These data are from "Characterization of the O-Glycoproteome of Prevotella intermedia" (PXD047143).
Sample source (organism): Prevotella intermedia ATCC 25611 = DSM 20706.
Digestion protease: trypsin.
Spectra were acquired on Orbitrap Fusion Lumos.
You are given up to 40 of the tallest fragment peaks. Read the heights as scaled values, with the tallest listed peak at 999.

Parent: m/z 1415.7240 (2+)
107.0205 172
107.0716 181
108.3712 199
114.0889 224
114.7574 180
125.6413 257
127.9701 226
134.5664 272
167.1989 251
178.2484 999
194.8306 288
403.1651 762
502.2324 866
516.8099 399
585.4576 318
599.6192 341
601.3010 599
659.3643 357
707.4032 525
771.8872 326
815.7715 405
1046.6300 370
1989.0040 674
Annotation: {"707.4032": "y7", "1989.0040": "y19", "403.1651": "b4", "502.2324": "b5", "601.3010": "b6"}
Assignment: DGMVVVLQPDGAQQMQEVVVIGYGAVK
Estimated confidence: uncertain, 60%
Competing matches: other (uncertain, 40%)
Neutral mass: 2829.433 Da